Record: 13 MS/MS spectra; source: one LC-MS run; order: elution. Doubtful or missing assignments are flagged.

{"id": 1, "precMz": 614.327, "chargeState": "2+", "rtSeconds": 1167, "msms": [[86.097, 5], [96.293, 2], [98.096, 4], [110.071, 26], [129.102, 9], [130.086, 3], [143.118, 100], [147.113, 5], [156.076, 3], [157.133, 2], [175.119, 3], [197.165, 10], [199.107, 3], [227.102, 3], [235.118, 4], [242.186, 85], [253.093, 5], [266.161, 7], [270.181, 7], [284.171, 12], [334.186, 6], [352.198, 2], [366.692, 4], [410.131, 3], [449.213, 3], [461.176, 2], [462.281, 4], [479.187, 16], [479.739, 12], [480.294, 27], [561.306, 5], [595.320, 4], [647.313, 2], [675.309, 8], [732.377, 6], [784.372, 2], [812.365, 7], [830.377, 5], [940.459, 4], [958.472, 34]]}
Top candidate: [+57.0215]-LVPEHDPVHK (confidence 70%)
Annotation: 143.12 [a1]; 242.19 [a2]; 958.47 [y8]; 480.29 [y4]; 110.07 [imm. H]; 479.19 [int. PEHD]; 284.17 [y2]; 479.74 [y8^2+]; 129.10 [y1-18]; 675.31 [int. PEHDPV]; 266.16 [y2-18]; 270.18 [b2]; 732.38 [y6]; 334.19 [int. PVH]; 86.10 [imm. L/I]; 253.09 [int. HD]; 147.11 [y1]; 940.46 [y8-18]; 462.28 [y4-18]; 366.69 [y6^2+]; 595.32 [y5]; 130.09 [y1-17]; 449.21 [int. HDPV]; 199.11 [int. PE-28]; 227.10 [int. PE]

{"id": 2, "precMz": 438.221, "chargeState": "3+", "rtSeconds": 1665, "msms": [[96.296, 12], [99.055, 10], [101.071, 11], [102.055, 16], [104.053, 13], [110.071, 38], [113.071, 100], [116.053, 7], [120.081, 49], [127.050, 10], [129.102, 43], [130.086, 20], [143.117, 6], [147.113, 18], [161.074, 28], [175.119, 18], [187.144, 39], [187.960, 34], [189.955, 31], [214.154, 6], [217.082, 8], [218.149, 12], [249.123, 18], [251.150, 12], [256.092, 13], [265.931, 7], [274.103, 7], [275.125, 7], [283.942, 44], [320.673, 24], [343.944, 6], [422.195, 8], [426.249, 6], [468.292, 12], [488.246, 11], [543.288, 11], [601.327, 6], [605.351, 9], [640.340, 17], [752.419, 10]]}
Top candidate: [+57.0215]-MGSEVFHHLAK (confidence 65%)
Annotation: 120.08 [imm. F]; 129.10 [y1-18]; 110.07 [imm. H]; 161.07 [a1]; 130.09 [y1-17]; 147.11 [y1]; 102.06 [imm. E]; 104.05 [imm. M]; 256.09 [int. GSE-18]; 218.15 [y2]; 468.29 [y4]; 752.42 [y6]; 605.35 [y5]; 422.20 [int. FHH]; 274.10 [int. GSE]; 426.25 [y7^2+]

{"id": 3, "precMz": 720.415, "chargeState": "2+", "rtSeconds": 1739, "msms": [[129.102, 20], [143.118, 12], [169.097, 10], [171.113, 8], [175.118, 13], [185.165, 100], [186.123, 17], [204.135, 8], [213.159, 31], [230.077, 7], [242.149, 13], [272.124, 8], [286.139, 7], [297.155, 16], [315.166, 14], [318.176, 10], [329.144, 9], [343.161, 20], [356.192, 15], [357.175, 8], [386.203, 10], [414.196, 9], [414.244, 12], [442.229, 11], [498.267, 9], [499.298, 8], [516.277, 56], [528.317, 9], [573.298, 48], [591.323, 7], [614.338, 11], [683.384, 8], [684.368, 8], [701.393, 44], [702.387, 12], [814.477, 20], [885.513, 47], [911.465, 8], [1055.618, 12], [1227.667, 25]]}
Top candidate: IVGDGIAIK[+57.0215]PTGNK (confidence 70%)
Annotation: 185.17 [a2]; 516.28 [y5]; 885.51 [y8]; 701.39 [y6]; 213.16 [b2]; 1227.67 [y12]; 343.16 [int. GDGI]; 129.10 [y1-18]; 814.48 [y7]; 242.15 [int. GIA]; 1055.62 [y10]; 143.12 [int. GI-28]; 614.34 [y12^2+]; 442.23 [b5]; 318.18 [y3]; 528.32 [y10^2+]; 329.14 [int. VGDG]; 498.27 [y5-18]; 272.12 [int. VGD]; 357.18 [int. DGIA]; 684.37 [y6-17]; 683.38 [y6-18]; 171.11 [int. GI]; 230.08 [int. GDG]; 286.14 [int. DGI]

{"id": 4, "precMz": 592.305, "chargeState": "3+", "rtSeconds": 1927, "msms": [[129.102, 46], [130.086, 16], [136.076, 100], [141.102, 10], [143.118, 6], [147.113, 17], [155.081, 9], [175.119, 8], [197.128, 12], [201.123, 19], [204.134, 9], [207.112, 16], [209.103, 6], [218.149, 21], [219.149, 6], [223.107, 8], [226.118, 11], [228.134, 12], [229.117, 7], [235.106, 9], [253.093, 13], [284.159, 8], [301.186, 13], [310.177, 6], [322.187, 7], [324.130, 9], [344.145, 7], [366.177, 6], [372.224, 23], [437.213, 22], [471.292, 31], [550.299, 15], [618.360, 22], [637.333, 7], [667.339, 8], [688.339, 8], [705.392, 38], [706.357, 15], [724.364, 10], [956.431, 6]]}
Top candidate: [+57.0215]-SKDIDIELHTAGQYK (confidence 20%); else SKDIDIELH[+57.0215]TAGQYK (confidence 5%)
Localization is not certain.
Annotation for the leading candidate: 136.08 [imm. Y]; 129.10 [y1-18]; 147.11 [y1]; 130.09 [y1-17]; 724.36 [b13-18^2+]; 667.34 [y6]; 344.15 [int. DID]; 310.18 [y2]

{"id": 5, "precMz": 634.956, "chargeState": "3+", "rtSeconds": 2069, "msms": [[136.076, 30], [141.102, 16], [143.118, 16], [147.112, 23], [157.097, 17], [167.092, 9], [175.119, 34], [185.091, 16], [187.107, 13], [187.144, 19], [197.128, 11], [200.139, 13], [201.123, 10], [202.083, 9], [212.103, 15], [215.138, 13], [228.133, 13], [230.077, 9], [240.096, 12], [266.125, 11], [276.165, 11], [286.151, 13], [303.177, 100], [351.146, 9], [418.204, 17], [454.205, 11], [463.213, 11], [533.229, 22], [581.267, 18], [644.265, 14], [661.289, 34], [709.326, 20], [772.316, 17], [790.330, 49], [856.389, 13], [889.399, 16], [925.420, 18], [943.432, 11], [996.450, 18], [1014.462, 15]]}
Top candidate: [+57.0215]-DGTIHQFSAVEQDDQR (confidence 70%)
Annotation: 303.18 [y2]; 790.33 [y6]; 661.29 [y5]; 175.12 [y1]; 533.23 [y4]; 709.33 [b6]; 187.14 [int. TI-28]; 581.27 [b5]; 996.45 [b9-18]; 925.42 [b8-18]; 418.20 [y3]; 772.32 [y6-18]; 889.40 [y7]; 1014.46 [b9]; 644.27 [y5-17]; 286.15 [y2-17]; 856.39 [b7]; 215.14 [int. TI]; 266.13 [int. HQ]; 463.21 [b8-18^2+]; 197.13 [int. TI-18]; 943.43 [b8]; 202.08 [a2]; 230.08 [b2]

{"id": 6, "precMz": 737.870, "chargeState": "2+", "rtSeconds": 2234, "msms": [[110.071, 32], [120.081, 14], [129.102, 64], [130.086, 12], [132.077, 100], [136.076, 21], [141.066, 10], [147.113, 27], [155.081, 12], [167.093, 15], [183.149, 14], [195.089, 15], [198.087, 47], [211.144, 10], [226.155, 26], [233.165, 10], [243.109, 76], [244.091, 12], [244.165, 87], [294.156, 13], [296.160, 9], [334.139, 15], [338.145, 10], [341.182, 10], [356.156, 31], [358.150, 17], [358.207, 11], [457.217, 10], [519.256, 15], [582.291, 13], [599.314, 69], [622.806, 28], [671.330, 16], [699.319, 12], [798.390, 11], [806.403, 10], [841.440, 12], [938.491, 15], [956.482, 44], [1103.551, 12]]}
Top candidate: [+57.0215]-ADKFPYVGTTYR (confidence 20%); else AD[+57.0215]KFPYVGTTYR (confidence 10%)
Localization is not certain.
Annotation for the leading candidate: 956.48 [y8]; 136.08 [imm. Y]; 938.49 [y8-18]; 519.26 [b4]; 120.08 [imm. F]; 1103.55 [y9]; 244.09 [b2]

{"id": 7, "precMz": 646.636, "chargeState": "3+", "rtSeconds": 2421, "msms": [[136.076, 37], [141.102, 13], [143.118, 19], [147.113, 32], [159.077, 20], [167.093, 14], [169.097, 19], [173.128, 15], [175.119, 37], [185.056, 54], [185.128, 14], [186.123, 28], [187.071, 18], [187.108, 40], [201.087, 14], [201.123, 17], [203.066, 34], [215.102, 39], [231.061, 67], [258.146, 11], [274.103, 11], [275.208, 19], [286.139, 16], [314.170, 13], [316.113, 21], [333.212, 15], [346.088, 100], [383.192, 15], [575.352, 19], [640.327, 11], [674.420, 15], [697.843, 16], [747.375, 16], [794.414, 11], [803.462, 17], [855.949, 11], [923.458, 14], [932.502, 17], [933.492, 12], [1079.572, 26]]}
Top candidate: DDDVVDAEFEEVK[+57.0215]DKK (confidence 50%); else DDDVVDAEFEEVKD[+57.0215]KK (confidence 25%)
Localization is not certain.
Annotation for the leading candidate: 346.09 [b3]; 231.06 [b2]; 187.11 [y3-17^2+]; 215.10 [int. DV]; 203.07 [a2]; 147.11 [y1]; 1079.57 [y8]; 316.11 [int. DAE]; 159.08 [int. DA-28]; 275.21 [y2]; 575.35 [y4]; 187.07 [int. DA]; 932.50 [y7]; 803.46 [y6]; 286.14 [int. VDA]; 747.38 [y12^2+]; 697.84 [y11^2+]; 674.42 [y5]; 201.09 [int. AE]; 314.17 [int. DVV]; 640.33 [y10^2+]

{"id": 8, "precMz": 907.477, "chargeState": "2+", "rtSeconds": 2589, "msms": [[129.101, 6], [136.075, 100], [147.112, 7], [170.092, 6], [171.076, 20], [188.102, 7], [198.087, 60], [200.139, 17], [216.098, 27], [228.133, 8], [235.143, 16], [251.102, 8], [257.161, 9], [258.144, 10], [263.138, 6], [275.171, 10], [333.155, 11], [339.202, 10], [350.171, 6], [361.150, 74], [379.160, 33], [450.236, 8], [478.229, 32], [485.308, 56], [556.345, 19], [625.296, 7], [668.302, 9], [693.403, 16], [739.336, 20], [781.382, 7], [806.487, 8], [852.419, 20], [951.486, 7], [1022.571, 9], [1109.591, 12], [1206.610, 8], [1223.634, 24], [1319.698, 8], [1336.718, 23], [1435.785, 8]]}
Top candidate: [+57.0215]-ASYVLNSSELHAPLQK (confidence 70%)
Annotation: 136.08 [imm. Y]; 361.15 [b3-18]; 198.09 [b2-18]; 485.31 [y4]; 379.16 [b3]; 478.23 [b4]; 216.10 [b2]; 1223.63 [y11]; 1336.72 [y12]; 556.35 [y5]; 200.14 [int. LN-28]; 235.14 [int. YV-28]; 693.40 [y6]; 1109.59 [y10]; 258.14 [y2-17]; 275.17 [y2]; 339.20 [int. PLQ]; 257.16 [y2-18]; 1435.79 [y13]; 450.24 [a4]; 228.13 [int. LN]; 1206.61 [y11-17]; 1319.70 [y12-17]; 806.49 [y7]; 251.10 [int. SY]; 147.11 [y1]; 188.10 [a2]; 129.10 [y1-18]; 350.17 [int. SYV]; 263.14 [int. YV]

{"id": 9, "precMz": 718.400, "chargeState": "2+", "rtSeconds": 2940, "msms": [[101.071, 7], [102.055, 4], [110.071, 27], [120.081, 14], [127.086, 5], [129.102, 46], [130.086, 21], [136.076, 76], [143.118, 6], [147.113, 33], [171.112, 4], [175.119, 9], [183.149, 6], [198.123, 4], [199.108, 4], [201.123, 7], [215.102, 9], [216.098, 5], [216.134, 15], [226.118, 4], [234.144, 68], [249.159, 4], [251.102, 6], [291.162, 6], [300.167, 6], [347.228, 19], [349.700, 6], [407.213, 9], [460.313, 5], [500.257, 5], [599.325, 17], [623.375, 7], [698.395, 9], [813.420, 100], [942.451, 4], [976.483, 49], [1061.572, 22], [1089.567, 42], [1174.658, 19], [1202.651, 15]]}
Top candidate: [+57.0215]-RAQSVVDYLISK (confidence 50%)
Annotation: 813.42 [b7]; 136.08 [imm. Y]; 234.14 [y2]; 976.48 [b8]; 129.10 [y1-18]; 1089.57 [b9]; 147.11 [y1]; 1061.57 [a9]; 130.09 [y1-17]; 1174.66 [a10]; 347.23 [y3]; 599.33 [b5]; 1202.65 [b10]; 216.13 [y2-18]; 407.21 [b7^2+]; 698.40 [b6]; 215.10 [int. VD]; 101.07 [imm. Q]; 623.38 [y5]; 201.12 [int. IS]; 349.70 [b6^2+]; 216.10 [int. QS]; 460.31 [y4]; 500.26 [b4]

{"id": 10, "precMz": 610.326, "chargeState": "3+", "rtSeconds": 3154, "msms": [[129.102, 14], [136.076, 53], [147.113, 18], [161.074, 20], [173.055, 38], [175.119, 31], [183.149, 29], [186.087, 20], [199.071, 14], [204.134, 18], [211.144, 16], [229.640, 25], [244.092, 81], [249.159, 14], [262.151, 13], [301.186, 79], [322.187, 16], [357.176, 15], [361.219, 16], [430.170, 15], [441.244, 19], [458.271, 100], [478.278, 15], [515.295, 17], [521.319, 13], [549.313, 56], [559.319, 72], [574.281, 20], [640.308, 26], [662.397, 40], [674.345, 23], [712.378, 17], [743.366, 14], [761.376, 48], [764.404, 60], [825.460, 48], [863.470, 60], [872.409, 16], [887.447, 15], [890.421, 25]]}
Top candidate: LNLHAIYLESDTPVSR at M+1 (confidence 99%)
Annotation: 458.27 [y4]; 559.32 [y5]; 549.31 [b5]; 136.08 [imm. Y]; 825.46 [b7]; 761.38 [y7]; 662.40 [b6]; 175.12 [y1]; 890.42 [y8]; 229.64 [y4^2+]; 674.35 [y6]; 441.24 [y4-17]; 361.22 [y3]; 872.41 [y8-18]; 322.19 [int. LHA]; 478.28 [b4]; 743.37 [y7-18]; 521.32 [a5]; 262.15 [y2]

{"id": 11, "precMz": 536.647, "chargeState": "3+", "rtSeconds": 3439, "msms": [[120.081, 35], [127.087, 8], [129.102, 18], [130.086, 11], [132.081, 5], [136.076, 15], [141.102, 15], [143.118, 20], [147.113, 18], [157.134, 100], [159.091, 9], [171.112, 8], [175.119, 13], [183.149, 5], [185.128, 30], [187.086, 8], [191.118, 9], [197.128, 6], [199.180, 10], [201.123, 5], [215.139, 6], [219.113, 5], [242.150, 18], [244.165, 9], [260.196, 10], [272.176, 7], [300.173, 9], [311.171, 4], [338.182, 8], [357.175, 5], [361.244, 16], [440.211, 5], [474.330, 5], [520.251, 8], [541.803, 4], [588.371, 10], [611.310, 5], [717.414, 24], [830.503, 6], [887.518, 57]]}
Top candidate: LWLITGAATH[+57.0215]VQLK (confidence 30%)
Annotation: 147.11 [y1]; 129.10 [y1-18]; 130.09 [y1-17]; 260.20 [y2]; 159.09 [imm. W]; 300.17 [b2]; 244.17 [y4^2+]; 272.18 [a2]; 541.80 [y10^2+]

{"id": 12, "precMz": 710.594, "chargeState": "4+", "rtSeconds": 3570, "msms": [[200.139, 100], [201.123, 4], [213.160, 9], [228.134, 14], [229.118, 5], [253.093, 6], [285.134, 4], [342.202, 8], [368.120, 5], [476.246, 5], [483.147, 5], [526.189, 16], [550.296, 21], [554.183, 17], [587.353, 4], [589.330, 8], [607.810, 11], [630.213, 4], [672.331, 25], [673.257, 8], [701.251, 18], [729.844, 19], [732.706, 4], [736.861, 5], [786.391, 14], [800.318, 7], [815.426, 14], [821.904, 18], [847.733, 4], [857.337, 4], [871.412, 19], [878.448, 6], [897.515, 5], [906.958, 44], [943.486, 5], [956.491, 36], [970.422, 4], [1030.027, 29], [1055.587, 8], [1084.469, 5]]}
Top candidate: [+57.0215]-GLADDDHFVGLAIDEDRQPELTAER (confidence 60%)
Annotation: 200.14 [a2]; 906.96 [y16^2+]; 956.49 [y17^2+]; 1030.03 [y18^2+]; 672.33 [y11^2+]; 550.30 [y9^2+]; 729.84 [y12^2+]; 871.41 [y23^3+]; 821.90 [y14^2+]; 815.43 [y7]; 228.13 [b2]; 786.39 [y13^2+]; 607.81 [y10^2+]; 589.33 [y5]; 878.45 [y15^2+]; 253.09 [int. DH]; 943.49 [y8]; 483.15 [int. DDDH]; 1084.47 [b10]; 476.25 [y4]; 368.12 [int. DDH]; 229.12 [int. ID]; 285.13 [int. HF]; 847.73 [y22^3+]; 201.12 [int. ID-28]; 732.71 [y19^3+]

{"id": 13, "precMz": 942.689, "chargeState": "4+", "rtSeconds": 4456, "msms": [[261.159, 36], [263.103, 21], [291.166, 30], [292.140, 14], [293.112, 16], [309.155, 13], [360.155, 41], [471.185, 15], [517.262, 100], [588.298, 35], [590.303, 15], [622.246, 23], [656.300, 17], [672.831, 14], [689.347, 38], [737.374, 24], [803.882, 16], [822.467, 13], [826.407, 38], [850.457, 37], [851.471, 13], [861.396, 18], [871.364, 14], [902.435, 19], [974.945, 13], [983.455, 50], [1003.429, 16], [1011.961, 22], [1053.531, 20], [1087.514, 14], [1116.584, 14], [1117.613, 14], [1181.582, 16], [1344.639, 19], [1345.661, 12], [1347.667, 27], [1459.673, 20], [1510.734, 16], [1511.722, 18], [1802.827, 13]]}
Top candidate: IFANPH[+57.0215]LPGIDDYYEPFDFDYQNLHTAPEGSK (confidence 65%); else [+57.0215]-IFANPHLPGIDDYYEPFDFDYQNLHTAPEGSK (confidence 5%)
Localization is not certain.
Annotation for the leading candidate: 517.26 [y5]; 983.46 [y17^2+]; 360.16 [int. PFD]; 826.41 [y8]; 689.35 [y7]; 850.46 [b7]; 261.16 [b2]; 588.30 [y6]; 291.17 [y3]; 1347.67 [b12]; 737.37 [b6]; 263.10 [int. FD]; 1053.53 [y10]; 1459.67 [y13]; 1344.64 [y12]; 861.40 [y15^2+]; 293.11 [int. YE]; 803.88 [y14^2+]; 1510.73 [b13]; 1181.58 [y11]; 292.14 [int. PH[+57.0215]]; 1117.61 [b10]; 672.83 [y12^2+]; 974.95 [y17-17^2+]; 1802.83 [b15]; 822.47 [a7]

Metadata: Organism: Escherichia coli. Peptides were produced with trypsin as the protease. Note that the data were acquired on Q Exactive with HCD fragmentation.